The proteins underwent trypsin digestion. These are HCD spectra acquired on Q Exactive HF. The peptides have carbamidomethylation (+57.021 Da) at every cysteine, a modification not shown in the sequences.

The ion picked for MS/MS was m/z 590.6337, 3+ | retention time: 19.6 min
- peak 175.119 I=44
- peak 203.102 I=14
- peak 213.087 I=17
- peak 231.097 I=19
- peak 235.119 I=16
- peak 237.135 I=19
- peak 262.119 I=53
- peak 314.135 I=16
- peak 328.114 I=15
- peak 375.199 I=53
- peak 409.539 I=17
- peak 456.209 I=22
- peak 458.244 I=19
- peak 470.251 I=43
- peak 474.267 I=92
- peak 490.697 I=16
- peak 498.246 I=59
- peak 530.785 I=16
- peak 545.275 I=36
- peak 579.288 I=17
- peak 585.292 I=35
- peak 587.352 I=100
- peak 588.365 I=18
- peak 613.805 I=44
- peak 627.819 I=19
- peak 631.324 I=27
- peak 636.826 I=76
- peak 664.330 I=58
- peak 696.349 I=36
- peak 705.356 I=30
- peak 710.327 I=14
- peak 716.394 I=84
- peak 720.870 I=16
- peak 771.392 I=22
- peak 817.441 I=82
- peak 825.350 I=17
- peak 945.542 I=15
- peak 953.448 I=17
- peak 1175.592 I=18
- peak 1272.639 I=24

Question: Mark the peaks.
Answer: 587.352 = y5, 474.267 = y4, 716.394 = y6, 817.441 = y7, 636.826 = y11++, 498.246 = b5, 262.119 = b3, 375.199 = y3, 175.119 = y1, 470.251 = a5, 696.349 = y12-H2O++, 705.356 = y12++, 1272.639 = y11, 456.209 = int PDDK, 237.135 = int VH, 627.819 = y11-H2O++, 231.097 = int TE, 1175.592 = y10, 825.350 = b8, 953.448 = b9, 213.087 = int PD, 579.288 = y10-H2O++, 235.119 = int HP, 530.785 = y9++, 328.114 = int PDD, 945.542 = y8, 710.327 = b7, 203.102 = int TE-CO

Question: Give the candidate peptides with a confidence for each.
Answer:
1. GGFVHPDDKTELVAER (0.99)

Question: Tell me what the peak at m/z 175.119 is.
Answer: The annotation at m/z 175.119 is y1, which stands for the last residue (R), charge 1+.

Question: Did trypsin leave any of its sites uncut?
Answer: Count: 1. Location: after K9.